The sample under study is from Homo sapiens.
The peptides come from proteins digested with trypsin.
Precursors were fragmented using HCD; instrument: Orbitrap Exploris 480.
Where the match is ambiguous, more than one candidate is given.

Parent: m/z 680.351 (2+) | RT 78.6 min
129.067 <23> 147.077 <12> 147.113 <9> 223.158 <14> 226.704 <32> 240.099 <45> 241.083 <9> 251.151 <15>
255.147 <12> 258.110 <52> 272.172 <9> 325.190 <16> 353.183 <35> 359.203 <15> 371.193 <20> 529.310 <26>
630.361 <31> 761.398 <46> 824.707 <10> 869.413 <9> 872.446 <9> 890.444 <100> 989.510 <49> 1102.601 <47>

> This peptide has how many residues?
It has 12 residues.

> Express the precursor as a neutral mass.
1358.687 Da, from (m/z − 1.00728) × 2.

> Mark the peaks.
890.444	y8
258.110	b2
989.510	y9
1102.601	y10
761.398	y7
240.099	b2-H2O
353.183	b3-H2O
630.361	y6
529.310	y5
371.193	b3
359.203	y3
255.147	y2-NH3
241.083	b2-NH3
272.172	y2

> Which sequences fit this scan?
EQLVEMTGLSPR
Assignment confidence: near certain, 99%
Could also be: none

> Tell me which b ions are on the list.
b2 and b3.

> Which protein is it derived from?
Insulin gene enhancer protein ISL-1 (ISL1, P61371), residues 212 to 223 (other genes whose proteins hold it: 1).

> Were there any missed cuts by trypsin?
None were missed.